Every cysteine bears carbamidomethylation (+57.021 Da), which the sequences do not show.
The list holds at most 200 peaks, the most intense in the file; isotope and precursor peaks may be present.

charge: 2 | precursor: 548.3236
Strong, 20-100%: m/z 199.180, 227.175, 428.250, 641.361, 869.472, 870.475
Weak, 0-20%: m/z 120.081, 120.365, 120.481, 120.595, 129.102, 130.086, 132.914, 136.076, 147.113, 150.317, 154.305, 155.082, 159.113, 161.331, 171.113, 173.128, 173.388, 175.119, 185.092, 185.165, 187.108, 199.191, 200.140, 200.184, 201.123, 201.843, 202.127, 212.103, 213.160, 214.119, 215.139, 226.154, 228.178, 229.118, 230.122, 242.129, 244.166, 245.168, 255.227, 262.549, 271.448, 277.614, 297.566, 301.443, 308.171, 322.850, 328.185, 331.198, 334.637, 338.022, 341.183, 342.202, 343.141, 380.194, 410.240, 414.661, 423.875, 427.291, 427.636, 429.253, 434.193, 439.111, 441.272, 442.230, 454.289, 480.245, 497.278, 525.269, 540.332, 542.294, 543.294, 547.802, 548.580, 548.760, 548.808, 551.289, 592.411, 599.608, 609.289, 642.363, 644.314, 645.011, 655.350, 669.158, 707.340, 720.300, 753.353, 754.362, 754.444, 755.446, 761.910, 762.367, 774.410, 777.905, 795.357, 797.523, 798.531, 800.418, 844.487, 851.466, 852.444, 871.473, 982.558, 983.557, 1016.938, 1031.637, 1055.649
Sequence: LIDIVNPSPK
P(correct): 99%
Molecular formula: C50H86N12O15; Calculated monoisotopic mass: 1094.6336 Da; Precursor error: -0.8 ppm; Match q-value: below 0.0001; Neutral mass: 1094.633 Da; Order taken from the database: none
Peak identities:
129.102,y1-H2O
130.086,y1-NH3
147.113,y1
185.092,int(PS)
185.165,int(IV-CO)
199.180,a2
200.184,a2 iso1
201.123,int(ID-CO)
202.127,int(ID-CO) iso1
212.103,int(NP)
213.160,int(IV)
214.119,int(VN)
226.154,y2-H2O
227.175,b2
228.178,b2 iso1
229.118,int(ID)
230.122,int(ID) iso1
244.166,y2
245.168,y2 iso1
328.185,int(DIV)
331.198,y3
342.202,b3
410.240,y4-H2O
428.250,y4
429.253,y4 iso1
441.272,int(IDIV)
442.230,int(DIVN)
525.269,y5-NH3
542.294,y5
543.294,y5 iso1
641.361,y6
642.363,y6 iso1
754.444,y7
755.446,y7 iso1
851.466,y8-H2O
852.444,y8-NH3
869.472,y8
870.475,y8 iso1
871.473,y8 iso2
982.558,y9
983.557,y9 iso1

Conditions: Experimental condition: organism: human gut microbiota; material: fecal microbes (stool). Digestion enzyme: trypsin. Note that the data were acquired on Orbitrap Fusion with HCD fragmentation.